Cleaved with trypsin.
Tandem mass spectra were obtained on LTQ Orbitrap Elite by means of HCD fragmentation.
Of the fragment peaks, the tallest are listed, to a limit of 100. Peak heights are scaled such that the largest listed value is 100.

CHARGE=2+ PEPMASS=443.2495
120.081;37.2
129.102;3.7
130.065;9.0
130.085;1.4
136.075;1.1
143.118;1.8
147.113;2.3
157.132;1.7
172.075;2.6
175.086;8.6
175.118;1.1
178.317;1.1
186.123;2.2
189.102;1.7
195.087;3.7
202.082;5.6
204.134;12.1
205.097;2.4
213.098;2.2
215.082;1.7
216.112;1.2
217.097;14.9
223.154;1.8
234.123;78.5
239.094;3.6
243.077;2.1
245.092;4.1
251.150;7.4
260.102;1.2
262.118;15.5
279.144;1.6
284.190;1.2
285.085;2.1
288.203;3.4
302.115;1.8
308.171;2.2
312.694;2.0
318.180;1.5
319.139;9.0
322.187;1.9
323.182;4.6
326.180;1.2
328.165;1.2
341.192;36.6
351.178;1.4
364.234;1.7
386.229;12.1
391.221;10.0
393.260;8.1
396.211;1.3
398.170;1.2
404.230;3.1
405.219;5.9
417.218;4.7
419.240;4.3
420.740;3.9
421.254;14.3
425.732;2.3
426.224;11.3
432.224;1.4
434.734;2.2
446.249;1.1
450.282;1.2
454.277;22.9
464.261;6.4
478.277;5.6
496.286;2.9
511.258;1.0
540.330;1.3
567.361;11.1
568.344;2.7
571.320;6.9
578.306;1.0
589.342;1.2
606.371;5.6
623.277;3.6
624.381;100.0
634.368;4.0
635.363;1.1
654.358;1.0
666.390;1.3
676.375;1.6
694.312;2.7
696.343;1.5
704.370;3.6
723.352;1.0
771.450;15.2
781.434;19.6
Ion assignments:
ion	m/z
y1+	147.113
y2+	204.134
y3+	341.192
y4+	454.277
y5+	567.361
y6+	624.381
y6++	312.694
y7+	771.450
y7++	386.229
b2+	262.118
b3+	319.139
b4+	432.224
y1-H2O+	129.102
y1-NH3+	130.085
y2-H2O+	186.123
y3-H2O+	323.182
b2-NH3+	245.092
b3-NH3+	302.115
a2+	234.123
a4+	404.230
precursor-NH3++	434.734
int(HG)	195.087
int(FG)	205.097
int(LH-CO)	223.154
int(LH)	251.150
int(LHG)	308.171
int(FGI)	318.180
int(ILH)	364.234
int(GILH)	421.254
Imm-F	120.081
Peptide candidates:
1) NFGILHGK (confidence 0.99)
Elemental formula: C41H64N12O10
Calculated monoisotopic mass: 884.4868 Da
Error: -2.7 ppm
Explained intensity: 67%
Bonds covered: 7 of 7
Observed mass: 884.484 Da